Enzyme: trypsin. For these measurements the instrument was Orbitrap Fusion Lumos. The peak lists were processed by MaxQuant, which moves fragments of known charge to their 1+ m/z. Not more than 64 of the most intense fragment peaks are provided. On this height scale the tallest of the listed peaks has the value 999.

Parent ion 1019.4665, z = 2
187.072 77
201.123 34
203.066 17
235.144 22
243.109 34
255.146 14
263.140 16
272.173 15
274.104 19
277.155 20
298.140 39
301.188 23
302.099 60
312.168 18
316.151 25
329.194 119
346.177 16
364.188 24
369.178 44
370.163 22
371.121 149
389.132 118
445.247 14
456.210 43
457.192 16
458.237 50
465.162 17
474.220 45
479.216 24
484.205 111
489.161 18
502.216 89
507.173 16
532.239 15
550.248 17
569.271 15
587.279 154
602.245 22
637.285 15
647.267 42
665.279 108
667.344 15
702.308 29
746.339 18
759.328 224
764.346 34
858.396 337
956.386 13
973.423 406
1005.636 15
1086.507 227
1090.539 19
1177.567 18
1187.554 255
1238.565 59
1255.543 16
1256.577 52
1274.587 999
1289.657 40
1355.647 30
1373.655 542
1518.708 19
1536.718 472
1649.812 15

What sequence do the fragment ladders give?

Precursor m/z = 1019.4665, charge = 2+, neutral mass = 2036.918 Da.

We read the y series from the C-terminus, starting from water plus a proton (19.018):
y2 272.173: +253.155 = tentatively P + R, order unknown
y3 329.194: +57.021 = G
y4 458.237: +129.043 = E
y5 587.279: +129.042 = E
y6 702.308: +115.029 = D
y7 759.328: +57.020 = G
y8 858.396: +99.068 = V
y9 973.423: +115.027 = D
y10 1086.507: +113.084 = L/I
y11 1187.554: +101.047 = T
y12 1274.587: +87.033 = S
y13 1373.655: +99.068 = V
y14 1536.718: +163.063 = Y
y15 1649.812: +113.094 = L/I
End of the y ladder to MH+: 388.11 = an open gap

b ions read from the N-terminal end; the starting point is a proton (1.007):
b 187.072: +186.065 = tentatively W, or A + D, or E + G, order unknown
b 302.099: +115.027 = D
b 389.132: +87.033 = S
b 502.216: +113.084 = L/I
b 665.279: +163.063 = Y
b 764.346: +99.067 = V

That gives [186.065 Da]DSLYVSTLDVGDEEG[253.155 Da]; these steps do not settle the rest. Each L may be isoleucine.

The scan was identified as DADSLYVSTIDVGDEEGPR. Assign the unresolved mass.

- DA: calculated 186.064, observed 186.065
- PR: calculated 253.154, observed 253.155
Total: 2036.917 Da calculated, 2036.918 Da from the precursor.

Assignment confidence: 99%
Interpreted peaks: {"y12": 1274.587, "y13": 1373.655, "y14": 1536.718, "y9": 973.423, "y8": 858.396, "y11": 1187.554, "y10": 1086.507, "y7": 759.328, "y5": 587.279, "b4-H2O": 371.121, "y3": 329.194, "b4": 389.132, "b5-H2O": 484.205, "b6": 665.279, "b5": 502.216, "b2": 187.072, "b3": 302.099, "y12-H2O": 1256.577, "y4": 458.237, "a5": 474.220, "b6-H2O": 647.267, "int DSL-H2O": 298.140, "b7": 764.346, "int SL": 201.123, "y13-H2O": 1355.647, "y6": 702.308, "int DSL": 316.151, "int SLY": 364.188, "int DSLY": 479.216, "int YV-CO": 235.144, "int LY": 277.155, "a3": 274.104, "y14-H2O": 1518.708, "y3-NH3": 312.168, "b7-H2O": 746.339, "int DS": 203.066, "int SLY-H2O": 346.177, "int YV": 263.140, "y2": 272.173, "a6": 637.285, "y15": 1649.812, "y5-H2O": 569.271, "y2-NH3": 255.146}